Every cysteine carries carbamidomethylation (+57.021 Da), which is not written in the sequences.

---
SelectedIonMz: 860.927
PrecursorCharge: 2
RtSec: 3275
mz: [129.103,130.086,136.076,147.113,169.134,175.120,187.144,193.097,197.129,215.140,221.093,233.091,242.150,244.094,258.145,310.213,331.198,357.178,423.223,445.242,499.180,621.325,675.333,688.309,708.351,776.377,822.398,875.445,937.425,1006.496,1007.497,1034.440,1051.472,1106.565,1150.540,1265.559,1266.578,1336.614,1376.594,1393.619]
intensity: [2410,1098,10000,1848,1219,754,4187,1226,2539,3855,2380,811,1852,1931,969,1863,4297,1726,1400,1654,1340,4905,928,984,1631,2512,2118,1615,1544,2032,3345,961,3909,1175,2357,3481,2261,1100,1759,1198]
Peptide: ITIQDVNDNSPTFEK, 0.99
Modified residues: none
Elemental formula: C74H117N19O28
Calculated monoisotopic mass: 1719.8315 Da
Source protein: Cadherin domain-containing protein (DPMN_056740, A0A9D4CU88)
Neutral mass: 1719.839 Da
Identified fragments: 147.113 [y1 +K], 423.223 [y3 +FE], 621.325 [y5 +PT], 708.351 [y6 +S], 822.398 [y7 +N], 937.425 [y8 +D], 1051.472 [y9 +N], 1150.540 [y10 +V], 1265.559 [y11 +D], 1393.619 [y12 +Q], 215.140 [b2 +IT], 129.103 [y1-H2O], 130.086 [y1-NH3], 258.145 [y2-H2O], 1034.440 [y9-NH3], 1376.594 [y12-NH3], 688.309 [y12-H2O 2+], 197.129 [b2-H2O], 310.213 [b3-H2O], 187.144 [a2], 242.150 [int IQ], 244.094 [int QD], 357.178 [int IQD]
Apparently also in the isolation window: YGYDDVMVTTENPSK (2+), giving 221.093 [b2], 331.198 [y3], 445.242 [y4], 499.180 [b4], 675.333 [y6], 776.377 [y7], 875.445 [y8]

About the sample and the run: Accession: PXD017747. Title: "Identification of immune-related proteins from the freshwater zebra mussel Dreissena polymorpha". The sample derives from Dreissena polymorpha. The protease used was trypsin. The instrument used was Q Exactive HF.